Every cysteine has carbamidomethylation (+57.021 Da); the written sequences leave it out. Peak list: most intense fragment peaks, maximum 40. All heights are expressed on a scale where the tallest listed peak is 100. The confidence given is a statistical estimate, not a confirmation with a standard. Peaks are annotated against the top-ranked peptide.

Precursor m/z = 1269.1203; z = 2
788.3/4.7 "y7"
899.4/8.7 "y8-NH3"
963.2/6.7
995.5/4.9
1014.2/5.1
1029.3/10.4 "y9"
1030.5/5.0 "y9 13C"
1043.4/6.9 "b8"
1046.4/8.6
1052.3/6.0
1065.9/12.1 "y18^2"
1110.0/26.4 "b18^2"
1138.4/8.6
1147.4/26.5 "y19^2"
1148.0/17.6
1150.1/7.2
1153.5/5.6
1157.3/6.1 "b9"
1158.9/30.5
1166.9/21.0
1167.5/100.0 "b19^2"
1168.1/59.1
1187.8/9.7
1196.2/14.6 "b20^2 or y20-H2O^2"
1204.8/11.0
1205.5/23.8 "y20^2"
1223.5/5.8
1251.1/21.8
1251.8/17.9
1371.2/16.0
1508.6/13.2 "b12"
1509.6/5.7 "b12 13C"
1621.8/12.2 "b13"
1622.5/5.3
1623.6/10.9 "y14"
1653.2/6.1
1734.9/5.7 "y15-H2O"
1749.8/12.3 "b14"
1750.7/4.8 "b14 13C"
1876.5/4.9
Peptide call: KDYSQYEENITHLQEQIVDGK (99%)
PTMs: none; Theoretical neutral mass: 2536.2082 Da; Precursor error: +7.0 ppm; Share of listed intensity explained: 53%; Backbone bonds with an ion: 11 of 20; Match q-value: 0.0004; From protein: Keratin, type I cytoskeletal 23 (KRT23, Q9C075); Position in protein: 117-137

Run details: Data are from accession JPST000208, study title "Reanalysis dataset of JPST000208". Sample: Homo sapiens. SILAC-labelled cell lysates (SW480 light, SW620 heavy) mixed, digested, separated by strong cation exchange fractionation followed by reversed-phase nanoLC-MS/MS with CID on an LTQ Orbitrap Velos. The sample was digested using trypsin. Note that the instrument was LTQ Orbitrap Velos. Fragment m/z values are accurate only to about 0.5.